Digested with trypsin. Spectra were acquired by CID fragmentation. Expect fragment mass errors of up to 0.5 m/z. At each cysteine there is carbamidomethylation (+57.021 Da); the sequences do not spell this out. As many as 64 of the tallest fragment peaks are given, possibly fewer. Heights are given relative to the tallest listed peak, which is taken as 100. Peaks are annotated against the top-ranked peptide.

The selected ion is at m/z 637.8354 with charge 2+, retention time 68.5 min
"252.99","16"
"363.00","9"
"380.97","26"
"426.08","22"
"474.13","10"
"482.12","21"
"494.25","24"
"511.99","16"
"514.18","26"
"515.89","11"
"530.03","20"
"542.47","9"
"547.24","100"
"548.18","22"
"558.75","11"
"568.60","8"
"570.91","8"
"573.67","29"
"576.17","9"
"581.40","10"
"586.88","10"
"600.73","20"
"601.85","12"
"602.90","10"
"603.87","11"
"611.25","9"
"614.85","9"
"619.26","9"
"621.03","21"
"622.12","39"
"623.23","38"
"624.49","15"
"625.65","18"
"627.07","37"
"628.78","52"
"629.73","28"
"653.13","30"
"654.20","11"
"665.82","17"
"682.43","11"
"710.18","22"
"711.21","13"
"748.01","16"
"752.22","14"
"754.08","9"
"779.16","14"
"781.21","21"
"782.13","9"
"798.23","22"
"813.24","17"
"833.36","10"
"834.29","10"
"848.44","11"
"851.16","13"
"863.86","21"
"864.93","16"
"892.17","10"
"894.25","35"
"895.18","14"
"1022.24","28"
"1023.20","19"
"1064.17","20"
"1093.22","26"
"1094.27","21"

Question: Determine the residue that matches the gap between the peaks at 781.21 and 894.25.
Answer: With a residue mass of 113.08, leucine or isoleucine (L/I) matches the gap of 113.04.

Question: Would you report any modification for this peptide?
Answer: No modifications to list.

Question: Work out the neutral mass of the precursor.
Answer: 1273.656 Da, found by subtracting 1.00728 from the m/z and multiplying the difference by 2.

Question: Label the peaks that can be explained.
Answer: 252.99 y2 | 363.00 y3-H2O | 380.97 y3 | 622.12 y5 | 628.78 p-H2O++ | 653.13 b6 | 654.20 b6 isotope | 781.21 b7 | 782.13 b7 isotope | 834.29 y7 | 894.25 b8 | 895.18 b8 isotope

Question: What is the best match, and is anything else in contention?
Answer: IPDDLVQIQAY - very strong, 99%